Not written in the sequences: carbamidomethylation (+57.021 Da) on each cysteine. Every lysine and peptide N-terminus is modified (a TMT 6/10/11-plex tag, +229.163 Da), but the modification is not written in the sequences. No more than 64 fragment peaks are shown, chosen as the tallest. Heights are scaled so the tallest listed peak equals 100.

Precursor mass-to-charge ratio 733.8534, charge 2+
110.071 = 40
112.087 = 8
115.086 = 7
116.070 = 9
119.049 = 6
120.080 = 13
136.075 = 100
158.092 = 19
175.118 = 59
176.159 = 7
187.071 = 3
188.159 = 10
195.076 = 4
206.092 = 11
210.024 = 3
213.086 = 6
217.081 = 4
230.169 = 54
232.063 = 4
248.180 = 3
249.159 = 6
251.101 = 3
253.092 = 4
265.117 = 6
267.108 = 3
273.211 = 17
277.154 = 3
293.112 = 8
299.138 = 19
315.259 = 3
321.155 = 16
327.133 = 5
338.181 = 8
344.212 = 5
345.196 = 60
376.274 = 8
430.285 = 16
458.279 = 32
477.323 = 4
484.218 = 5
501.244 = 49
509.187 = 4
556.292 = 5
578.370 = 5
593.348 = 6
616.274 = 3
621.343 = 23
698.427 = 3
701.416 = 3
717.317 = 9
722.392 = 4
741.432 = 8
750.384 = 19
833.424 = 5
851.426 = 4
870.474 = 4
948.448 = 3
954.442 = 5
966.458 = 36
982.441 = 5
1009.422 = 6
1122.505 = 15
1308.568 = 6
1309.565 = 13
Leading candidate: DIYETDYYR [very strong]
Calculated mass: 1465.6928 Da
Precursor mass error: -0.4 ppm
Bonds covered: 8 of 8
Precursor neutral mass: 1465.692 Da
Order not fixed by the main ion series: none
What each peak is: 136.075 -> imm Y | 345.196 -> b(1) | 175.118 -> y(1) | 230.169 -> cleaved tag | 501.244 -> y(3) | 966.458 -> b(6) | 458.279 -> b(2) | 621.343 -> b(3) | 750.384 -> b(4) | 158.092 -> y(1)-NH3 | 299.138 -> internal-YY-CO | 321.155 -> y(2)-NH3 | 430.285 -> a(2) | 1122.505 -> y(8) | 717.317 -> y(5) | 293.112 -> internal-YE | 338.181 -> y(2) | 112.087 -> imm R-NH3 | 593.348 -> a(3) | 265.117 -> internal-YE-CO | 249.159 -> internal-IY-CO | 1009.422 -> y(7) | 327.133 -> internal-YY | 484.218 -> y(3)-NH3 | 833.424 -> b(5)-H2O | 217.081 -> internal-TD | 722.392 -> a(4) | 509.187 -> internal-YETD | 851.426 -> b(5) | 616.274 -> y(4) | 277.154 -> internal-IY | 948.448 -> b(6)-H2O

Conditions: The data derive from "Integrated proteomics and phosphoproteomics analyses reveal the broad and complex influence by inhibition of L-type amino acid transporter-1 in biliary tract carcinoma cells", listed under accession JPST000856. The sample was obtained from Homo sapiens. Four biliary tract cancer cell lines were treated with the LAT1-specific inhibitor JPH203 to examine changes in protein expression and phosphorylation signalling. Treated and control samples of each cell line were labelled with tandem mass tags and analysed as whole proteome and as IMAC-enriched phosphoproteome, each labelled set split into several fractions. Sample conditions: strain: KKU-100; material: biliary tract cancer cells; extract: whole proteome. Proteins were cut into peptides with trypsin. Instrument for these spectra: Q Exactive.